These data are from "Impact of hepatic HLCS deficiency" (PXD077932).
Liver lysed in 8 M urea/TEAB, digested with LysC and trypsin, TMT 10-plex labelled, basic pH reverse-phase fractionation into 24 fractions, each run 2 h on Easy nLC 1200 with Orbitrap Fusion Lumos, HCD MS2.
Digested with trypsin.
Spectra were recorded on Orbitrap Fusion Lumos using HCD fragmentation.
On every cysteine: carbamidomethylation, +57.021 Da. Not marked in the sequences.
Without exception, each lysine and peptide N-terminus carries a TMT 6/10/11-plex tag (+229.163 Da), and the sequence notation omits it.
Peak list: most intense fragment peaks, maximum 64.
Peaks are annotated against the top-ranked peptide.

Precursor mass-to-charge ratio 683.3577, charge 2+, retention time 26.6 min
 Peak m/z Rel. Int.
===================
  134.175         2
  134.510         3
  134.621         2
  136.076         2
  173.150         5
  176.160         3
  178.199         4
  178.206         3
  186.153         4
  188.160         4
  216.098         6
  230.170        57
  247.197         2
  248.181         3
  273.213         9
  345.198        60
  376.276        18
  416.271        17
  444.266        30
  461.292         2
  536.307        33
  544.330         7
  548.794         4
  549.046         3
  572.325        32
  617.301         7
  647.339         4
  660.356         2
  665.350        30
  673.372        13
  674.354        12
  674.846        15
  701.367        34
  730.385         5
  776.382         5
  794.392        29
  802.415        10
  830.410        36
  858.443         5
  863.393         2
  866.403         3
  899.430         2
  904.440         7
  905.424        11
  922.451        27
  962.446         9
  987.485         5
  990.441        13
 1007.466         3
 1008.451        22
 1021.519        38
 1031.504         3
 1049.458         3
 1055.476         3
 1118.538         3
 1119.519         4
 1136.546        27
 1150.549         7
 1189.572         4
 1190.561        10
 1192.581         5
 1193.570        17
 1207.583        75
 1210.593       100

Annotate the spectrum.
[(376.276, "y1 +K"), (536.307, "y2 +C"), (665.350, "y3 +E"), (794.392, "y4 +E"), (922.451, "y5 +Q"), (1021.519, "y6 +V"), (345.198, "b1 +D"), (444.266, "b2 +V"), (572.325, "b3 +Q"), (701.367, "b4 +E"), (830.410, "b5 +E"), (990.441, "b6 +C"), (647.339, "y3-H2O"), (776.382, "y4-H2O"), (904.440, "y5-H2O"), (905.424, "y5-NH3"), (416.271, "a2"), (544.330, "a3"), (673.372, "a4"), (802.415, "a5"), (962.446, "a6"), (674.354, "precursor-H2O^2+"), (674.846, "precursor-NH3^2+"), (230.170, "intact tag")]

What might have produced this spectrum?
DVQEECK
Certainty: 99%

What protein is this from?
Oxaloacetate tautomerase FAHD1, mitochondrial (Fahd1, Q8R0F8), residues 104 to 110.

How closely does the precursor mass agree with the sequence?
Using the theoretical m/z of 683.3579, one obtains an error of -0.2 ppm.